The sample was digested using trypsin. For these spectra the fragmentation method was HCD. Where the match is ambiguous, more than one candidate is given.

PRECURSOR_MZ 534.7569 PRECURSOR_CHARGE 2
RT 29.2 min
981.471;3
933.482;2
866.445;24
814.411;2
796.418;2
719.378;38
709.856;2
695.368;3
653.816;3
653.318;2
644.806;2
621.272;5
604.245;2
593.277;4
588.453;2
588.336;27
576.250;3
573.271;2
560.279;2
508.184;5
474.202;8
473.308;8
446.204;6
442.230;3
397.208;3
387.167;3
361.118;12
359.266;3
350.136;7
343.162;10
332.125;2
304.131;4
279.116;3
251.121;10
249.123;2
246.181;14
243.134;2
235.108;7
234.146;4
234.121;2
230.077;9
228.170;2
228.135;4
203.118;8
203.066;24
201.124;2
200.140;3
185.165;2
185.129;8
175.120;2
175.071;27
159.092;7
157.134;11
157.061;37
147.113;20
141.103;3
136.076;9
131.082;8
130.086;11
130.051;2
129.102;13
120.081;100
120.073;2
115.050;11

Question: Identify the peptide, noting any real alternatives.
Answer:
#1 SDFMDNIVK: almost certain

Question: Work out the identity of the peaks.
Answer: 120.081 is imm(F), 719.378 is y6, 175.071 is a2, 588.336 is y5, 203.066 is b2, 866.445 is y7, 147.113 is y1, 246.181 is y2, 129.102 is y1-H2O, 361.118 is int(MDN), 130.086 is y1-NH3, 343.162 is int(DNI), 251.121 is int(FM-CO), 230.077 is int(DN), 474.202 is int(MDNI), 473.308 is y4, 350.136 is b3, 508.184 is int(FMDN), 228.135 is int(NI), 981.471 is y8, 200.140 is int(NI-CO), 359.266 is y3, 279.116 is int(FM), 442.230 is int(DNIV), 332.125 is b3-H2O, 228.170 is y2-H2O

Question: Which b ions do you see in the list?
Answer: b2 and b3.

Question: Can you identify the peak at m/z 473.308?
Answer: The peak at m/z 473.308 comes from y4, that is, the last 4 residues (NIVK), charge 1+.

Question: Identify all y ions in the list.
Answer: y1, y2, y3, y4, y5, y6, y7 and y8.